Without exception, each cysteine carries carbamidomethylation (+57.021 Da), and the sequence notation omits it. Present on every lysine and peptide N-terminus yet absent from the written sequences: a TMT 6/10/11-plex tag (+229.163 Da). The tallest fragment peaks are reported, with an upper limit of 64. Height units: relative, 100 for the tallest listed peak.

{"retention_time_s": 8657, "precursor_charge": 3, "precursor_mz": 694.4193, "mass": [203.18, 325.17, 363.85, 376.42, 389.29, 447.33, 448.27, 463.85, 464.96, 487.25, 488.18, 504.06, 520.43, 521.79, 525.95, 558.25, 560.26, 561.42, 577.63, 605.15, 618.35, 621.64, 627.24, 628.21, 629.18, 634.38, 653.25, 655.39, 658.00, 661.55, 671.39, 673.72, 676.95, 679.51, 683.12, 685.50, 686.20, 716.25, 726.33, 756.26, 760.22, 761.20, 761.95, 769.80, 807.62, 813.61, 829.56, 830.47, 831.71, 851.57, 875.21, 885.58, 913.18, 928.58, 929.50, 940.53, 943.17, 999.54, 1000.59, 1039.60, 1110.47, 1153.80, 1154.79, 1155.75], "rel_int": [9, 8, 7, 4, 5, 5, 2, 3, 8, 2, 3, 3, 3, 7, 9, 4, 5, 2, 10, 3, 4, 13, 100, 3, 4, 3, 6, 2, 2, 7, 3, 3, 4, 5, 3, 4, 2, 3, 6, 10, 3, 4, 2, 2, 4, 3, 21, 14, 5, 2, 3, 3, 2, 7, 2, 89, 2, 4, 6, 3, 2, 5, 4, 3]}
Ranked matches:
1. YLPLLPINPAAEKPS: confident
Calculated monoisotopic mass: 2080.2338 Da
Backbone bonds with an ion: 5 of 14
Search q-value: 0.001
Precursor neutral mass: 2080.236 Da
Cleavage: one end was not made by the enzyme
Order taken from the database: Y1-L5, P6-I7, P9-A10, A11-K13, P14-S15
Peak annotations: 203.18 is y2+, 928.58 is y7+, 464.96 is y7++, 627.24 is y10++, 829.56 is b5+, 520.43 is b7++, 1153.80 is b8+, 577.63 is b8++, 661.55 is b10++, 940.53 is b13++, 813.61 is y6-H2O+, 830.47 is b5+ iso1, 929.50 is y7+ iso1, 1154.79 is b8+ iso1

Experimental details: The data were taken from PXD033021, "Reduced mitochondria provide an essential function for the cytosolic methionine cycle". Sample origin: Paratrimastix pyriformis. Conditions of this sample: material: cells; tmt channels: differential centrifugation subcellular fractions (LOPIT). Digested with trypsin. MS/MS on Orbitrap Fusion, fragmentation by CID. Fragment masses are of low resolution, good to about 0.5 m/z.